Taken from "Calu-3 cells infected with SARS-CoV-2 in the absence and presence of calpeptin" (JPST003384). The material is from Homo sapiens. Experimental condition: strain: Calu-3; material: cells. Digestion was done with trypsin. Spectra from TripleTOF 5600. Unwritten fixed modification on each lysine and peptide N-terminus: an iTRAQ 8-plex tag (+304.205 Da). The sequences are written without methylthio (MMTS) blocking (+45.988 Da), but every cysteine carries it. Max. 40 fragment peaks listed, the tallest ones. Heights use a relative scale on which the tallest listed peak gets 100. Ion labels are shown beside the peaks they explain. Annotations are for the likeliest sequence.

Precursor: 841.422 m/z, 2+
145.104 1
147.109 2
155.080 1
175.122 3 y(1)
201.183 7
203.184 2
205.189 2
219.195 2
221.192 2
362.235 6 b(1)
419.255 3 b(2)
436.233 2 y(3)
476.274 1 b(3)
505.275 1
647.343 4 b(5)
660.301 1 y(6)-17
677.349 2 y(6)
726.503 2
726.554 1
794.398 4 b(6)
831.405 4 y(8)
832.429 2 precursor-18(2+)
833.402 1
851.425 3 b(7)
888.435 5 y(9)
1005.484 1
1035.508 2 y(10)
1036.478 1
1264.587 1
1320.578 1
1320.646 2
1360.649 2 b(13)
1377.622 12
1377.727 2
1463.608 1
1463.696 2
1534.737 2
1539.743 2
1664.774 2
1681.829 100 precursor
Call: GGGGNFGPGPGSNFR (near certain, 99%)
Modifications: only the fixed ones | Chemical formula: C66[13C]7H108N23[15N]O22 | Explained intensity: 72% | Protein: Heterogeneous nuclear ribonucleoproteins A2/B1 (HNRNPA2B1, P22626) | Observed mass: 1680.829 Da | Order taken from the database: G4-N5, P8-G9, P10-S12